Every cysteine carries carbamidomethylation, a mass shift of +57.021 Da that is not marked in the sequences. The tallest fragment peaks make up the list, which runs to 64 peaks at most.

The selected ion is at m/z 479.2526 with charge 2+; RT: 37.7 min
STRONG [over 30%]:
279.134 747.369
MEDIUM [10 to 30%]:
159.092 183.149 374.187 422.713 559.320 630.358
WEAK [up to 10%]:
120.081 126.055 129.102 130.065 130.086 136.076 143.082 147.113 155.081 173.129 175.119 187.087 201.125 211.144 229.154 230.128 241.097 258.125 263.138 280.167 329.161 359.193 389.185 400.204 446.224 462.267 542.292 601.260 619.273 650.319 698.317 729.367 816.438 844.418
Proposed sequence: LPPGFSPDK
Confidence: very high
Calculated monoisotopic mass: 956.4967 Da | Share of listed intensity explained: 38% | Cleavages seen: 6 of 8 | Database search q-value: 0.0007 | Source protein: Dipeptidyl peptidase 4 (dpp4, Q2UH35) | Neutral mass: 956.491 Da
Annotation: 147.11 -> y1+, 359.19 -> y3+, 446.22 -> y4+, 650.32 -> y6+, 747.37 -> y7+, 374.19 -> y7++, 844.42 -> y8+, 422.71 -> y8++, 211.14 -> b2+, 129.10 -> y1-H2O+, 130.09 -> y1-NH3+, 183.15 -> a2+, 389.19 -> internal PGFS, 601.26 -> internal PGFSPD, 120.08 -> imm. F
Apparently also in the isolation window: AAWAPSVTR [z=2] - 143.08 -> b2+, 175.12 -> y1+, 329.16 -> b3+, 462.27 -> y4+, 559.32 -> y5+, 630.36 -> y6+, 816.44 -> y7+

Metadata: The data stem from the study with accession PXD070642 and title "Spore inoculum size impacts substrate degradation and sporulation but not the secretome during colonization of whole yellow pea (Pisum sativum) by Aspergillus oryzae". The study covers Lathyrus oleraceus and Aspergillus oryzae RIB40. Aqueous extracts of colonized peas; SDC lysis, TCEP/CAA reduction-alkylation, Lys-C/trypsin digestion, C18 cleanup; nanoLC C18 85 min gradient, Orbitrap Exploris 480 DDA HCD, technical triplicates. The sample: material: aqueous extract of colonized pea; time: 7 days; medium: whole yellow pea (solid-state fermentation). Proteins were cut into peptides with trypsin. Note that the instrument was Orbitrap Exploris 480.